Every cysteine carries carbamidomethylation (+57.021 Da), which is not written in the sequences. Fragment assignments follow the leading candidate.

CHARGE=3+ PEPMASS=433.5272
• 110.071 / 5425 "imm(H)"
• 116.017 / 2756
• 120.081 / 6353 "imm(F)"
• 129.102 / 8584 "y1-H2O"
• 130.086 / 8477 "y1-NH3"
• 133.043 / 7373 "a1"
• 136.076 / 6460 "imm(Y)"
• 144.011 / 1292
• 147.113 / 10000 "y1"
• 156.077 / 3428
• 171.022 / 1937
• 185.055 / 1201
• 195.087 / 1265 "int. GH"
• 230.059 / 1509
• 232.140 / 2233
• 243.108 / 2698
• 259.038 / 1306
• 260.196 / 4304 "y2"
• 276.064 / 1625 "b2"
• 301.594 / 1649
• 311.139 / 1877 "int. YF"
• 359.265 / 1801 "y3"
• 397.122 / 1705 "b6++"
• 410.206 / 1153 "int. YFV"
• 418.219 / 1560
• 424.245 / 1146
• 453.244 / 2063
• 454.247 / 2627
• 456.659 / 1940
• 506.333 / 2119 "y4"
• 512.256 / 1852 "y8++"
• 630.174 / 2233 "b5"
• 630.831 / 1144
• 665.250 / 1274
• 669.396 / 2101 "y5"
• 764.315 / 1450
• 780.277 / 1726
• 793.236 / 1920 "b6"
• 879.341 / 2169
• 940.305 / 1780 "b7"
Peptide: CDCGHYFVIK (almost certain)
Mods: only the fixed ones
Elemental formula: C57H83N15O16S2
Theoretical neutral mass: 1297.5584 Da
Matched intensity: 68%
Bond coverage: 6 of 9
Observed mass: 1297.560 Da
Order taken from the database: C1-D2, C3-H5

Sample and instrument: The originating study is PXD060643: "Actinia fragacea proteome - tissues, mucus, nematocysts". The origin of the sample is Actinia fragacea. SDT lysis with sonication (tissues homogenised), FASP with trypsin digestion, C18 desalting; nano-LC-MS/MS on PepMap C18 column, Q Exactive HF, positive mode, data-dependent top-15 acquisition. The digest was prepared with trypsin. What were the spectra measured on? Q Exactive HF.